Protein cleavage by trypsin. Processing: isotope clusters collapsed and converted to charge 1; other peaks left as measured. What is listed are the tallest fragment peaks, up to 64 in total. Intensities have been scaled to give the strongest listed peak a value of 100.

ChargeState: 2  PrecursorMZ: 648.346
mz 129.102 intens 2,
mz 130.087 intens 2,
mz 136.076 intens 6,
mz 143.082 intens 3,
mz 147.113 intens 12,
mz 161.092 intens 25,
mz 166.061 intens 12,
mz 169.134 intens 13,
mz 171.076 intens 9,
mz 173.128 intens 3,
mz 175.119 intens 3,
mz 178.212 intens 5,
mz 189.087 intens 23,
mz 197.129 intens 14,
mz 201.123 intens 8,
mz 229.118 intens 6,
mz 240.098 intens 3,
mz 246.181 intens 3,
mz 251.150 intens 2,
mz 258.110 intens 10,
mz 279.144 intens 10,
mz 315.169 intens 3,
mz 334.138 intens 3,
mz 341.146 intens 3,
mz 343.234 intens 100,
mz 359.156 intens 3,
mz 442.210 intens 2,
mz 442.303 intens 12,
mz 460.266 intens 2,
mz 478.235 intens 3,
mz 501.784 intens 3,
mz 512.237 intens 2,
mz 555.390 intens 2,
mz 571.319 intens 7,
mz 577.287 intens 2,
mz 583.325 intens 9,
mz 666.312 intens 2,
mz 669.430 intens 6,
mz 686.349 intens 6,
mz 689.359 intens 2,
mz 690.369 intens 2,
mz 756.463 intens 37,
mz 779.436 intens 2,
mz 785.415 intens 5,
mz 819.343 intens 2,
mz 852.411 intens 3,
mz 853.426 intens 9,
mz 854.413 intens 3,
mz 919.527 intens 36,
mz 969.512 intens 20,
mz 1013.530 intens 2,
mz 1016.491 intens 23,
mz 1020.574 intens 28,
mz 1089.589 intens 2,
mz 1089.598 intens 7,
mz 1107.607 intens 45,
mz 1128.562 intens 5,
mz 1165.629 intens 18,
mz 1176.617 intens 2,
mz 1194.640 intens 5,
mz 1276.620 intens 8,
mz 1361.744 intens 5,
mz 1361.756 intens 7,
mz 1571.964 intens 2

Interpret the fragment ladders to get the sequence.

Neutral mass 1294.677 Da (precursor m/z 648.346, 2+).

The y series goes from the C-terminus, and its starting value is water plus a proton (19.018):
y1 147.113: +128.095 = K
y2 246.181: +99.068 = V
y3 343.234: +97.053 = P
y4 442.303: +99.069 = V
y5 555.390: +113.087 = L/I
y6 669.430: +114.040 = N
y7 756.463: +87.033 = S
y8 919.527: +163.064 = Y
y9 1020.574: +101.047 = T
y10 1107.607: +87.033 = S
y11 1194.640: +87.033 = S
What remains between the final y ion and the whole peptide (MH+)? 101.04 = T

Record: peptide TSSTYSNLVPVK, matched; mass 1294.677 Da, calculated. Telling L from I takes more than these masses.

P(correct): 99%
Peak labels: y1 at 147.113, y2 at 246.181, y3 at 343.234, y4 at 442.303, y5 at 555.390, y6 at 669.430, y7 at 756.463, y8 at 919.527, y8++ at 460.266, y9 at 1020.574, y10 at 1107.607, y11 at 1194.640, b2 at 189.087, y1-H2O at 129.102, y1-NH3 at 130.087, y9-H2O++ at 501.784, y10-H2O at 1089.598, y11-H2O at 1176.617, b2-H2O at 171.076, b3-H2O at 258.110, b4-H2O at 359.156, a2 at 161.092, internal-VP-CO at 169.134, internal-VP at 197.129, internal-SNL at 315.169, imm. Y at 136.076